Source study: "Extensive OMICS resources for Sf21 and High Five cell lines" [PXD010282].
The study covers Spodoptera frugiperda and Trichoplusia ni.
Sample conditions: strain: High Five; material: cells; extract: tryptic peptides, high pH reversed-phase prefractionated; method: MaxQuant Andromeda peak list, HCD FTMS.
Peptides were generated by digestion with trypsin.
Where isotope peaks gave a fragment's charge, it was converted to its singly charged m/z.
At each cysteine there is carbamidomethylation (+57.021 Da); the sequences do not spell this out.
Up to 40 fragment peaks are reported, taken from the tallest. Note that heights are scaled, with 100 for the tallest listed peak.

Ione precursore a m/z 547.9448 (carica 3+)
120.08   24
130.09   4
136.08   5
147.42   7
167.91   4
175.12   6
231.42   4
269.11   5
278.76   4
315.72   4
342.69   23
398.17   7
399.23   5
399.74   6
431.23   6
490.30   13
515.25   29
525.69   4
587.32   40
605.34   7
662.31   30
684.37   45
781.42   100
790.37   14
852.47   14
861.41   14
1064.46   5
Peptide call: HMFVFQAPPPDVTR
Reliability: confident
Not ruled out: none
Elemental formula: C76H112N20O19S; Calculated mass: 1640.8133 Da; Matched intensity: 82%; Cleavages seen: 8 of 13; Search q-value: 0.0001; Observed mass: 1640.813 Da; Order taken from the database: H1-M2, F3-V4, P10-T13
Labelled peaks: 120.08 Imm-F | 175.12 y1 | 269.11 b2 | 342.69 y6^2+ | 398.17 b3-H2O | 515.25 b4 | 587.32 y5 | 662.31 b5 | 684.37 y6 | 781.42 y7 | 790.37 b6 | 852.47 y8 | 861.41 b7